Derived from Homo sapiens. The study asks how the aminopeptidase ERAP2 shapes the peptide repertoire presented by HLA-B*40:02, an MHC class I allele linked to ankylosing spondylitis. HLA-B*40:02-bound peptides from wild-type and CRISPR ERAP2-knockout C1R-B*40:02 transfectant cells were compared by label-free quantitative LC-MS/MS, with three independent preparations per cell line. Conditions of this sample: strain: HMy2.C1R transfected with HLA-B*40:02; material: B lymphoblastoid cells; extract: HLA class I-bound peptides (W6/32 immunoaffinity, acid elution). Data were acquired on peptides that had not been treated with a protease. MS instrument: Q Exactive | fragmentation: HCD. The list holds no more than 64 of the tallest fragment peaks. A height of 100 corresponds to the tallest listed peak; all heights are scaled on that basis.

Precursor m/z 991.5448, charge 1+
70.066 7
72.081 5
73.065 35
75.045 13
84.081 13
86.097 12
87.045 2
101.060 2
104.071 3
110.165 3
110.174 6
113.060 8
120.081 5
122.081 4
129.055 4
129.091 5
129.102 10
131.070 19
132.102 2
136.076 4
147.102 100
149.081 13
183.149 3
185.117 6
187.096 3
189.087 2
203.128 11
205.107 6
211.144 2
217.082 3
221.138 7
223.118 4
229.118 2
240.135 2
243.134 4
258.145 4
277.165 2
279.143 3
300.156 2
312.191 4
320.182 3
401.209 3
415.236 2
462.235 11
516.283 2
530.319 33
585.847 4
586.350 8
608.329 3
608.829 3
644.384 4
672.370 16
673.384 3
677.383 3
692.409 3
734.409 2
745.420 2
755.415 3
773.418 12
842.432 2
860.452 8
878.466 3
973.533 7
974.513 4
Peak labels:
y1 +L: 132.102
y3 +TS: 320.182
y5 +PI: 530.319
y6 +F: 677.383
y7 +G: 734.409
b2 +KE: 258.145
b4 +GF: 462.235
b6 +PI: 672.370
b7 +T: 773.418
b8 +S: 860.452
b7-H2O: 755.415
a7: 745.420
precursor-H2O: 973.533
precursor-NH3: 974.513
int. PIT: 312.191
int. GFPI: 415.236
imm(P): 70.066
imm(K-NH3): 84.081
imm(L/I): 86.097
imm(F): 120.081
Peptide matches:
  KEGFPITSL, probability 99%
Elemental formula: C46H74N10O14
Calculated mass: 990.5386 Da
Intensity explained: 31%
Neutral mass: 990.538 Da
Order not fixed by the main ion series: K1-E2, P5-I6